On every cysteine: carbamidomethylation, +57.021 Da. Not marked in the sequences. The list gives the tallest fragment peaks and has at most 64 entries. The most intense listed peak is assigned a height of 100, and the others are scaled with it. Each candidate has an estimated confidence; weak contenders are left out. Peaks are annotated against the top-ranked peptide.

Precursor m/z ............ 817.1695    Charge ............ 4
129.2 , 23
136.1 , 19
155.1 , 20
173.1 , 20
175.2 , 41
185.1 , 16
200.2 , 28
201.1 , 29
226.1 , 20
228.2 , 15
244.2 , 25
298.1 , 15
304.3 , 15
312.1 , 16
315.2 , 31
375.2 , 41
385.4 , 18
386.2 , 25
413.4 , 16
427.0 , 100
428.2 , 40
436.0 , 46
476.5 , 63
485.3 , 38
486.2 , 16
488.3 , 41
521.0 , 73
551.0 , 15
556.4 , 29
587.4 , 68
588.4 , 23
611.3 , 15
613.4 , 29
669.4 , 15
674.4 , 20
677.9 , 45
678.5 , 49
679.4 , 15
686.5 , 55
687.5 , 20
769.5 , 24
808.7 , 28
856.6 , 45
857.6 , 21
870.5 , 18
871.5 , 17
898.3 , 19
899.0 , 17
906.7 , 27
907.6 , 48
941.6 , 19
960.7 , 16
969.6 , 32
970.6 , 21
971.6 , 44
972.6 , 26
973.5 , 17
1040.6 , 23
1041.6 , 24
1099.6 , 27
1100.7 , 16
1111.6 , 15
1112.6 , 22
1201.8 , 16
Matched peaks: a1+ at 129.2 | y1+ at 175.2 | y2+ at 304.3 | y3+ at 375.2 | b7++ at 385.4 | b8++ at 436.0 | b9++ at 485.3 | y4+ at 488.3 | b10++ at 521.0 | b11++ at 556.4 | y5+ at 587.4 | y5+ 13C at 588.4 | y6-NH3+ at 669.4 | b13++ at 677.9 | y6+ at 686.5 | y6+ 13C at 687.5 | b7+ at 769.5 | y8+ at 856.6 | y8+ 13C at 857.6 | b8+ at 870.5 | b20-H2O++ at 960.7 | b9+ or b20++ at 969.6 | y9+ at 971.6 | y9+ 13C at 972.6 | b10+ at 1040.6 | y10+ at 1099.6 | y10+ 13C at 1100.7 | b11+ at 1111.6
Proposed peptides:
#1 RGHVTAFTVAAQDVPGASDGQTQDGLVVIAER [0.99]
Modified residues: none | Molecular formula: C139H225N43O48 | Error: +0.1 ppm | Matched intensity: 49% | Backbone bonds with an ion: 15 of 31 | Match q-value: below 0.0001 | Species: Mycolicibacterium smegmatis | Measured neutral mass: 3264.649 Da

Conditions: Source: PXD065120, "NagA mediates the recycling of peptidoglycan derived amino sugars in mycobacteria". Organism of origin: Mycolicibacterium smegmatis. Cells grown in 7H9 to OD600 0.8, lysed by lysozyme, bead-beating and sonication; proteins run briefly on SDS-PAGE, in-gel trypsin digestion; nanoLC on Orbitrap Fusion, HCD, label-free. Conditions of this sample: material: whole cells; medium: Middlebrook 7H9; time: mid-exponential phase (OD600 0.8); genotype: wild type. Digestion was done with trypsin. The instrument used was Orbitrap Fusion. The fragment scans are low resolution (about ±0.5 m/z).